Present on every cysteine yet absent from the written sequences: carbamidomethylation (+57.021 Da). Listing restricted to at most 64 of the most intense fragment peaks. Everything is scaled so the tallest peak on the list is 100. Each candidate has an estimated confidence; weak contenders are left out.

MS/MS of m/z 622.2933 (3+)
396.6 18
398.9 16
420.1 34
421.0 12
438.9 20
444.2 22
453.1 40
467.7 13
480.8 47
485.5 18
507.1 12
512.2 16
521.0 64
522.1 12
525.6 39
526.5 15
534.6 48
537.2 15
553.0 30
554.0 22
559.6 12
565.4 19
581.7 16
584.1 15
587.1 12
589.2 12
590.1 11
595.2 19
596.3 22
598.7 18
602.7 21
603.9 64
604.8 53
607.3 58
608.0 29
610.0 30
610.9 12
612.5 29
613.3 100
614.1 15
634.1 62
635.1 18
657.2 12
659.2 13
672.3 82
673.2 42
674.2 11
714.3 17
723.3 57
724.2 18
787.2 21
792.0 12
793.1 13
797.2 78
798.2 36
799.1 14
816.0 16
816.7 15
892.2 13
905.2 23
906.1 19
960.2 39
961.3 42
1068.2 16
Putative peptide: M[Oxidation]KEGQSDIYYITGESK - 99%
Mods: oxidation on M1; Molecular formula: C80H125N19O30S; Theoretical neutral mass: 1863.8560 Da; Error: +1.1 ppm; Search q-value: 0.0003; Taxon: Ceratopteris richardii; Neutral mass: 1863.858 Da; Residues whose order the peaks leave open: M1-D7, G13-E14, S15-K16
Explained peaks:
396.6 18 b7++
398.9 16 n/a
420.1 34 y4+
421.0 12 y4+ isotope
438.9 20 n/a
444.2 22 n/a
453.1 40 b8++
467.7 13 n/a
480.8 47 y8++
485.5 18 n/a
507.1 12 n/a
512.2 16 n/a
521.0 64 y5+
522.1 12 y5+ isotope
525.6 39 n/a
526.5 15 n/a
534.6 48 b9++
537.2 15 y9++
553.0 30 n/a
554.0 22 n/a
559.6 12 n/a
565.4 19 n/a
581.7 16 n/a
584.1 15 n/a
587.1 12 n/a
589.2 12 n/a
590.1 11 n/a
595.2 19 n/a
596.3 22 n/a
598.7 18 n/a
602.7 21 n/a
603.9 64 n/a
604.8 53 n/a
607.3 58 n/a
608.0 29 n/a
610.0 30 n/a
610.9 12 n/a
612.5 29 n/a
613.3 100 n/a
614.1 15 n/a
634.1 62 y6+
635.1 18 y6+ isotope
657.2 12 n/a
659.2 13 n/a
672.3 82 n/a
673.2 42 n/a
674.2 11 n/a
714.3 17 n/a
723.3 57 b12++
724.2 18 n/a
787.2 21 n/a
792.0 12 n/a
793.1 13 n/a
797.2 78 y7+
798.2 36 y7+ isotope
799.1 14 n/a
816.0 16 n/a
816.7 15 b14++
892.2 13 n/a
905.2 23 b8+
906.1 19 n/a
960.2 39 y8+
961.3 42 n/a
1068.2 16 b9+

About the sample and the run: This sample is of Ceratopteris richardii origin. The proteins underwent trypsin digestion. Instrument = Orbitrap Fusion. MS2 resolution: low (0.5 m/z tolerance).